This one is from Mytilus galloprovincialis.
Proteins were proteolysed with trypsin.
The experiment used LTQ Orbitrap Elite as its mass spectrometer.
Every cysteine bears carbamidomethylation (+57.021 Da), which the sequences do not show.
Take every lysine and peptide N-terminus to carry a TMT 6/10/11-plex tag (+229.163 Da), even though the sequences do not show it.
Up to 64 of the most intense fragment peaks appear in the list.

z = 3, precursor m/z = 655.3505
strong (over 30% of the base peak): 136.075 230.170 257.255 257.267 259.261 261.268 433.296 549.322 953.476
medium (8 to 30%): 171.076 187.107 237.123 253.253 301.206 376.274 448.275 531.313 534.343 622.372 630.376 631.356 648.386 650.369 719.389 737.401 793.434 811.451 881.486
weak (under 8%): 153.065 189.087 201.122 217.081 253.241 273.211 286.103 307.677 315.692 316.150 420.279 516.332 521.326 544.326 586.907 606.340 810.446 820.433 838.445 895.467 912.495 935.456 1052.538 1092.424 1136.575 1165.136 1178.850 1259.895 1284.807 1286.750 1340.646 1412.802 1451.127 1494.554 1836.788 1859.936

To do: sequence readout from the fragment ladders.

In neutral form, the 3+ precursor at m/z 655.3505 has a mass of 1963.030 Da.

For the y series, read from the C-terminus and start from water plus a proton (19.018):
y1 376.274: +357.256 = K(+229.16)
y2 433.296: +57.022 = G
y3 534.343: +101.047 = T
y4 648.386: +114.043 = N
y5 811.451: +163.065 = Y
y6 912.495: +101.044 = T
Subtracting the last y ion from MH+: 1051.54 = residues left unassigned

b fragments, read from the N-terminus, starting with one proton (1.007):
b1 301.206: +300.199 = A with the terminal +229.16
b2 448.275: +147.069 = F
b3 549.322: +101.047 = T
b4 650.369: +101.047 = T
b5 737.401: +87.032 = S
b6 838.445: +101.044 = T
b7 953.476: +115.031 = D
b8 1052.538: +99.062 = V

We match the spectrum to AFTTSTDVTYNTGK, calculated mass 1963.030 Da.

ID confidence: 99%
Peak assignments:
- y1, 376.274
- y2, 433.296
- y3, 534.343
- y4, 648.386
- y5, 811.451
- y6, 912.495
- b1, 301.206
- b2, 448.275
- b3, 549.322
- b4, 650.369
- b5, 737.401
- b6, 838.445
- b7, 953.476
- b8, 1052.538
- y3-H2O, 516.332
- y4-H2O, 630.376
- y4-NH3, 631.356
- y4-H2O 2+, 315.692
- y5-H2O, 793.434
- y6-NH3, 895.467
- b3-H2O, 531.313
- b5-H2O, 719.389
- b6-H2O, 820.433
- b7-H2O, 935.456
- a1, 273.211
- a2, 420.279
- a3, 521.326
- a4, 622.372
- TS-H2O internal, 171.076
- TS internal, 189.087
- VT internal, 201.122
- TD internal, 217.081
- TDV internal, 316.150
- immonium Y, 136.075
- cleaved tag, 230.170